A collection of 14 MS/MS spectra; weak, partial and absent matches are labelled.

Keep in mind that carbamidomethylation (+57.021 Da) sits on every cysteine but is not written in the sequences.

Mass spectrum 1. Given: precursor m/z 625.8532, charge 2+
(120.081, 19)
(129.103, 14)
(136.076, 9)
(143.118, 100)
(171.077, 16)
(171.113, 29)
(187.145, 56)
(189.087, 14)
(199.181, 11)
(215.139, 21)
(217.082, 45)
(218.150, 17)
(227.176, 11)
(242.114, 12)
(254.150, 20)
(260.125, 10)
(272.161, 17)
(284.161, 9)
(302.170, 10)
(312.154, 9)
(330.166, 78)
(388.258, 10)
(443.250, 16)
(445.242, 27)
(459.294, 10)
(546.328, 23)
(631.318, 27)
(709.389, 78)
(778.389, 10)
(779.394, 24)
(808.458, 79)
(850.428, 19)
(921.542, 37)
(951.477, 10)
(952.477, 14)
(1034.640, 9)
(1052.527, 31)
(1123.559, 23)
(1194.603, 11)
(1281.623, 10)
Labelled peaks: 218.150 is y2 +AK, 388.258 is y4 +GI, 459.294 is y5 +A, 546.328 is y6 +S, 709.389 is y7 +Y, 808.458 is y8 +V, 921.542 is y9 +L, 217.082 is b2 +TD, 330.166 is b3 +L, 443.250 is b4 +L, 129.103 is y1-H2O, 312.154 is b3-H2O, 189.087 is a2, 302.170 is a3, 143.118 is internal-GI-CO, 171.113 is internal-GI, 199.181 is internal-LL-CO, 227.176 is internal-LL, 136.076 is imm Y
Plausible peptides:
#1 TDLLVYSAGIAK (99%)

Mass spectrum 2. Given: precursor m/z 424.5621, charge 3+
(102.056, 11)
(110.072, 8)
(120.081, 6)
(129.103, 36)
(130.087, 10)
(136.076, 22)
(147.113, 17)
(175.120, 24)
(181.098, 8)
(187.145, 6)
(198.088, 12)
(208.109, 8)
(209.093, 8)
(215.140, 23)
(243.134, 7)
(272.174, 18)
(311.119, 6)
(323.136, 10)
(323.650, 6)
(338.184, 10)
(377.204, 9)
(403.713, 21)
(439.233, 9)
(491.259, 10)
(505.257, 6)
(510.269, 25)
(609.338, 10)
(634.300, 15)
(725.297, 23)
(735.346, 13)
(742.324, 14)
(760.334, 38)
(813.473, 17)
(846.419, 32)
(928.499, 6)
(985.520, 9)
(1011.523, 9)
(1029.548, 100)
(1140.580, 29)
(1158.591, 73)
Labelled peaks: 175.120 is y1 +R, 813.473 is y7, 928.499 is y8 +D, 1029.548 is y9 +T, 1158.591 is y10 +E, 243.134 is b2 +LE, 1140.580 is y10-H2O, 215.140 is a2, 102.056 is imm E
Plausible peptides:
#1 LETDRGPQTVR (99%)

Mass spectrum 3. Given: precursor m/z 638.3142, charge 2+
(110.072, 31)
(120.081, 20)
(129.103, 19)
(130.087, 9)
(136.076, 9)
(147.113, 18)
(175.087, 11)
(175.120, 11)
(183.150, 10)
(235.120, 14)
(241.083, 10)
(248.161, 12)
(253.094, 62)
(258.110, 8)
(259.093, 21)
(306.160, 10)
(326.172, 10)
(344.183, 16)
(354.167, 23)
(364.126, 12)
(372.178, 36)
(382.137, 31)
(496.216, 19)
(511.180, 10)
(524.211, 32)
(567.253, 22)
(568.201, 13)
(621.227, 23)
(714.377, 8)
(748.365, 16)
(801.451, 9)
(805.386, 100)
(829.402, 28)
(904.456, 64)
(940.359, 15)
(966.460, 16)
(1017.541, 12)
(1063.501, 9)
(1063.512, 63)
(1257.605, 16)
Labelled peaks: 175.120 is y1 +R, 748.365 is y6, 904.456 is y7 +R, 1017.541 is y8 +L, 259.093 is b2 +EE, 372.178 is b3 +L, 241.083 is b2-H2O, 354.167 is b3-H2O, 344.183 is a3
Plausible peptides:
#1 EELRQWMGAR (90%)

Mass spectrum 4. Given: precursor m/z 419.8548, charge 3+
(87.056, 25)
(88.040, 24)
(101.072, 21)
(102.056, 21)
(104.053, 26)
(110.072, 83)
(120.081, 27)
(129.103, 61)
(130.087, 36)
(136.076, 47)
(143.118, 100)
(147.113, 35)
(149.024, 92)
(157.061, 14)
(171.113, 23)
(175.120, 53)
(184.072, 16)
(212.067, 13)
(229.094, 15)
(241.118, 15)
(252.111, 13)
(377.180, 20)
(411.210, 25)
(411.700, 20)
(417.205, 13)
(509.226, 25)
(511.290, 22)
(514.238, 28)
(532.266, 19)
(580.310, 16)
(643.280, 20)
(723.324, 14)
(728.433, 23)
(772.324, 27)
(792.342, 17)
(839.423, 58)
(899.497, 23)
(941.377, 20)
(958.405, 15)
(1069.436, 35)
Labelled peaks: 175.120 is y1 +R, 377.180 is y3 +SD, 514.238 is y4 +H, 643.280 is y5 +E, 772.324 is y6 +E, 958.405 is y7 +W, 171.113 is b2 +AV, 941.377 is y7-NH3, 1069.436 is y8-H2O, 143.118 is a2, 88.040 is imm D, 102.056 is imm E, 110.072 is imm H
Plausible peptides:
#1 AVEWEEHSDR (99%)

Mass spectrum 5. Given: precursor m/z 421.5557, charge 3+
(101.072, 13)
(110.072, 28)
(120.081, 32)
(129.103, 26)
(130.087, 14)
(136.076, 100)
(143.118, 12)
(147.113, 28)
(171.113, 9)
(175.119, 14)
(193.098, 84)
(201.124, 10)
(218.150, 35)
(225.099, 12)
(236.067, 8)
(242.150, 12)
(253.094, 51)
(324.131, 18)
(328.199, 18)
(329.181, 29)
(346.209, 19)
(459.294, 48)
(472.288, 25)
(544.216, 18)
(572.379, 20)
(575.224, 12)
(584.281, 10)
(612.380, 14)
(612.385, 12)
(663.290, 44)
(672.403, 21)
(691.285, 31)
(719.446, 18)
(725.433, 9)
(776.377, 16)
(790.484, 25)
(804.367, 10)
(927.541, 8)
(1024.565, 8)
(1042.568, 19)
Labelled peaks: 147.113 is y1 +K, 218.150 is y2 +A, 346.209 is y3 +Q, 459.294 is y4 +L, 572.379 is y5 +L, 719.446 is y6 +F, 790.484 is y7 +A, 927.541 is y8 +H, 1042.568 is y9 +D, 544.216 is b5, 691.285 is b6 +F, 804.367 is b7 +L, 129.103 is y1-H2O, 130.087 is y1-NH3, 201.124 is y2-NH3, 328.199 is y3-H2O, 329.181 is y3-NH3, 1024.565 is y9-H2O, 193.098 is a2, 663.290 is a6, 776.377 is a7, 225.099 is internal-DH-CO, 242.150 is internal-LQ, 253.094 is internal-DH, 324.131 is internal-DHA, 101.072 is imm Q, 110.072 is imm H, 120.081 is imm F, 136.076 is imm Y
Plausible peptides:
#1 GYDHAFLLQAK (99%)

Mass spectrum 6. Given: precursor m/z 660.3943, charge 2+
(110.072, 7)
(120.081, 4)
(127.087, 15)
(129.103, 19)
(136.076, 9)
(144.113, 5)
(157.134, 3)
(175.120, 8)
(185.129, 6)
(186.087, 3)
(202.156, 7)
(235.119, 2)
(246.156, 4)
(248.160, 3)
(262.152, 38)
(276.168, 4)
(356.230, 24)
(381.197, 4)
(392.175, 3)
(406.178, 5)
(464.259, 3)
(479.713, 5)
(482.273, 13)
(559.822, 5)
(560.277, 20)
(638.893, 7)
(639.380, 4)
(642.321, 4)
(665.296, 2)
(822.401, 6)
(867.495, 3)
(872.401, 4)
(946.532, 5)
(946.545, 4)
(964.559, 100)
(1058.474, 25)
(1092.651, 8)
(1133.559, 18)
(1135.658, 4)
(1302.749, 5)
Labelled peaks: 175.120 is y1 +R, 964.559 is y9, 1092.651 is y10 +K, 356.230 is b3 +NIK, 946.545 is y9-H2O, 136.076 is imm Y
Plausible peptides:
#1 NIKKGGYIASLR (85%)

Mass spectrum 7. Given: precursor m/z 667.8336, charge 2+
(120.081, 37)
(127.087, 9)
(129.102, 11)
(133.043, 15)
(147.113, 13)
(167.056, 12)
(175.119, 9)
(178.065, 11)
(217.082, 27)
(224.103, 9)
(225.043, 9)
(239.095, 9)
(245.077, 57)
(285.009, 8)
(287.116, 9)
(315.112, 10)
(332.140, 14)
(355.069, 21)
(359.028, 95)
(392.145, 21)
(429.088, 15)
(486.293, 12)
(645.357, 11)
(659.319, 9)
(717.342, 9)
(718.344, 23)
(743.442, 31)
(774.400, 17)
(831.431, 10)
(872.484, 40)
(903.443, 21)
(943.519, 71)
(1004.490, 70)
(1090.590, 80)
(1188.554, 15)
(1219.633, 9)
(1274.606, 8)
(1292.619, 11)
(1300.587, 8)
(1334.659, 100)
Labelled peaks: 147.113 is y1 +K, 486.293 is y4 +PLE, 743.442 is y6 +TR, 872.484 is y7 +E, 943.519 is y8 +A, 1090.590 is y9 +F, 1219.633 is y10 +E, 245.077 is b2 +DE, 392.145 is b3 +F, 1188.554 is b10, 129.102 is y1-H2O, 217.082 is a2, 659.319 is precursor-NH3²⁺, 1334.659 is precursor, 120.081 is imm F
Plausible peptides:
#1 DEFAETRPLEK (99%)

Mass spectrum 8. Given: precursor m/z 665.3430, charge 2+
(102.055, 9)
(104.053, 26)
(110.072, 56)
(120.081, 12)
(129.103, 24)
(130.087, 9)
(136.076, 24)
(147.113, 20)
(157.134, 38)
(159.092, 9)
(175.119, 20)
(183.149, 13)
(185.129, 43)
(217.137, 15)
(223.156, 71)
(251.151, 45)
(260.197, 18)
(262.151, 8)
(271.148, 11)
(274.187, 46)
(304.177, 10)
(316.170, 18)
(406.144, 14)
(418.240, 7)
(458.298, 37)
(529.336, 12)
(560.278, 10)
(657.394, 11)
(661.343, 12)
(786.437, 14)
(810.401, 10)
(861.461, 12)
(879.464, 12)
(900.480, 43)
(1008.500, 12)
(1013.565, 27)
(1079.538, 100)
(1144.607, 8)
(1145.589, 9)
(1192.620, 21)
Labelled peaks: 175.119 is y1 +R, 274.187 is y2 +V, 879.464 is y7, 1008.500 is y8 +E, 1079.538 is y9 +A, 1192.620 is y10 +I, 251.151 is b2 +HI, 304.177 is b3-H2O, 223.156 is a2, 157.134 is internal-IA-CO, 185.129 is internal-IA, 102.055 is imm E, 110.072 is imm H, 120.081 is imm F
Plausible peptides:
#1 HIAETFLEDVR (99%)

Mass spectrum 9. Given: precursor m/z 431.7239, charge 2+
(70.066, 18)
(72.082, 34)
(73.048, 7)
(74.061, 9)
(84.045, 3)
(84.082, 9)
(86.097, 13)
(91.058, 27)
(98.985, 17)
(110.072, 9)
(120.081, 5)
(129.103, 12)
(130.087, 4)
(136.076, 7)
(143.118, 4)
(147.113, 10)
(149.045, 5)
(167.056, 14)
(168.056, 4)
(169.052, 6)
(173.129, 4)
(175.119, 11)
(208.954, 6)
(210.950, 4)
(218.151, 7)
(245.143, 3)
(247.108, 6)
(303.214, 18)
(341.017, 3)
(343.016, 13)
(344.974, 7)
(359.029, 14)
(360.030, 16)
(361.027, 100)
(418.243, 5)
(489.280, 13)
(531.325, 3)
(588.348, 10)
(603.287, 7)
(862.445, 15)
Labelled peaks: 175.119 is y1 +R, 303.214 is y2 +K, 418.243 is y3 +D, 489.280 is y4 +A, 245.143 is y4²⁺, 588.348 is y5 +V, 84.045 is a1, 247.108 is a2, 862.445 is precursor, 72.082 is imm V, 84.082 is imm K-NH3, 136.076 is imm Y
Plausible peptides:
#1 [-17.0265]-QYVADKR (99%)

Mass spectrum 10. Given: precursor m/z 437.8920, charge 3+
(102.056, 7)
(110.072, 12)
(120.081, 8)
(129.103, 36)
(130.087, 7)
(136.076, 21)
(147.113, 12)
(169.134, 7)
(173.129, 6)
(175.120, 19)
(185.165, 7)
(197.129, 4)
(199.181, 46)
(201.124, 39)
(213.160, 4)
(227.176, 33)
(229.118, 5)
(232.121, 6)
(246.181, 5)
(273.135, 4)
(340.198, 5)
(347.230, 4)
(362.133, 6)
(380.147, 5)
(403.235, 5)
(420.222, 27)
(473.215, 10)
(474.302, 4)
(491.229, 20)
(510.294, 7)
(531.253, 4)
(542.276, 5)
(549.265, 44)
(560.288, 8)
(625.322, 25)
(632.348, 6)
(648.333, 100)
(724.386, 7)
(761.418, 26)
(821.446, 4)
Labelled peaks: 147.113 is y1 +K, 246.181 is y2 +V, 347.230 is y3 +T, 510.294 is y4 +Y, 625.322 is y5 +D, 724.386 is y6 +V, 821.446 is y7 +P, 491.229 is b5, 129.103 is y1-H2O, 130.087 is y1-NH3, 340.198 is b4-CH4SO, 473.215 is b5-H2O, 362.133 is internal-DYT-H2O, 380.147 is internal-DYT, 136.076 is imm Y
Plausible peptides:
#1 KAGM[+15.9949]SPVDYTVK (99%)

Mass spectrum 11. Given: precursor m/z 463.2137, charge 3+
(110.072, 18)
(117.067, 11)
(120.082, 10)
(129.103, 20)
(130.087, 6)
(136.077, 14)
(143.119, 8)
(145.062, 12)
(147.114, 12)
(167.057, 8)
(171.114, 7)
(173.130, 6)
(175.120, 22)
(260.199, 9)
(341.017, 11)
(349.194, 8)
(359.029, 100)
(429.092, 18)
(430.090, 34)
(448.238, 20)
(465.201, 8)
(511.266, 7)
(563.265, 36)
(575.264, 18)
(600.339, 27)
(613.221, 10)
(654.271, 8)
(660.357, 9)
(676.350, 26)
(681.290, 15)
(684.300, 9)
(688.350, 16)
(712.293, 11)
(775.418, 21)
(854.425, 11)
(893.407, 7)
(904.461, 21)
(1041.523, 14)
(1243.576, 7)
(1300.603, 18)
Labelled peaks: 175.120 is y1 +R, 448.238 is y3 +CI, 563.265 is y4 +D, 676.350 is y5 +L, 775.418 is y6 +V, 904.461 is y7 +E, 1041.523 is y8 +H, 1243.576 is y10 +DS, 1300.603 is y11 +G, 145.062 is b2 +SG, 613.221 is b6, 712.293 is b7 +V, 117.067 is a2, 684.300 is a7, 110.072 is imm H
Plausible peptides:
#1 SGDSHEVLDCIR (99%)

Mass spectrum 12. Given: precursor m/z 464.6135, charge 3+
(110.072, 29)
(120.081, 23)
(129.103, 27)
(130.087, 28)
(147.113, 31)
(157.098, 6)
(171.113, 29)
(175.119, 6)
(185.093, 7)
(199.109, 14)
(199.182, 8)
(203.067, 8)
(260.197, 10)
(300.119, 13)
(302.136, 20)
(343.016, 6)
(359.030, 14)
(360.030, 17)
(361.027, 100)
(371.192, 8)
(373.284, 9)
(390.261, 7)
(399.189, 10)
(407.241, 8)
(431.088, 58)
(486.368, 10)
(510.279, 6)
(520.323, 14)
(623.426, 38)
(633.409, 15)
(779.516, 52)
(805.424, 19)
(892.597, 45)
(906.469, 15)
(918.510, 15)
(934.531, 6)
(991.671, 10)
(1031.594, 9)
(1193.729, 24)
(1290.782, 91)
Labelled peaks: 147.113 is y1 +K, 260.197 is y2 +L, 373.284 is y3 +L, 486.368 is y4 +L, 623.426 is y5 +H, 779.516 is y7 +GV, 390.261 is y7²⁺, 892.597 is y8 +L, 991.671 is y9 +V, 1193.729 is y11 +SD, 1290.782 is y12 +P, 199.109 is b2 +TP, 906.469 is b9, 510.279 is b10²⁺ +L, 129.103 is y1-H2O, 130.087 is y1-NH3, 171.113 is a2, 157.098 is internal-GV, 185.093 is internal-PS, 203.067 is internal-SD, 300.119 is internal-PSD, 302.136 is internal-SDV, 399.189 is internal-PSDV, 407.241 is internal-LGVH, 110.072 is imm H
Plausible peptides:
#1 TPSDVLGVHLLLK (99%)

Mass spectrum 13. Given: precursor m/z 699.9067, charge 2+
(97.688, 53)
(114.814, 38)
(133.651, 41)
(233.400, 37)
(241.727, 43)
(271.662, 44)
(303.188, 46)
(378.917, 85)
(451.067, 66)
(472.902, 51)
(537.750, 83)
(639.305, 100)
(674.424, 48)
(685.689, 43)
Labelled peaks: 674.424 is y6
Plausible peptides:
#1 TREQLPLATTLR (60%)

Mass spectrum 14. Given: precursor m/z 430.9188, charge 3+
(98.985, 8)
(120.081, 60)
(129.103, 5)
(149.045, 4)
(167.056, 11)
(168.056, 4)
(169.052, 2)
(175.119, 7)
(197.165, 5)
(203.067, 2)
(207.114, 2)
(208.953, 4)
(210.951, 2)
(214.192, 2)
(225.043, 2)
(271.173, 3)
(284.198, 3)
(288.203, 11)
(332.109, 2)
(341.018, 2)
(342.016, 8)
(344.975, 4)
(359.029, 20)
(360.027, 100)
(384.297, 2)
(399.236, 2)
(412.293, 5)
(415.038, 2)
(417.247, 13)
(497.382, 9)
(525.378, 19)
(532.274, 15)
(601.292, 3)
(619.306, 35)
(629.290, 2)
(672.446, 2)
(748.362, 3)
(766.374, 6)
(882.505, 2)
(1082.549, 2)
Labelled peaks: 175.119 is y1 +R, 288.203 is y2 +L, 417.247 is y3 +E, 532.274 is y4 +D, 619.306 is y5 +S, 766.374 is y6 +F, 412.293 is b4, 525.378 is b5 +L, 672.446 is b6 +F, 399.236 is y3-H2O, 601.292 is y5-H2O, 748.362 is y6-H2O, 214.192 is a2, 384.297 is a4, 497.382 is a5, 203.067 is internal-SD, 284.198 is internal-ILG, 332.109 is internal-SDE, 120.081 is imm F
Plausible peptides:
#1 KILGLFSDELR (99%)

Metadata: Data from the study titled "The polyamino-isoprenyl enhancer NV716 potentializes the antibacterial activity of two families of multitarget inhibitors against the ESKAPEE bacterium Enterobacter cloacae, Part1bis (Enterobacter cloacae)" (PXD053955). Taxon: Enterobacter cloacae. Cells treated overnight with probe plus NV716 were bead-lysed, clicked to desthiobiotin-PEG3-azide and enriched on streptavidin. Proteins ran briefly into a NuPAGE gel and were trypsin digested. LC-MS/MS ran on a Q Exactive Plus with HCD, label-free quantification. enzyme=trypsin. Spectrometer: Q Exactive Plus. Fragment m/z values are singly charged equivalents where a charge could be assigned, and as recorded otherwise.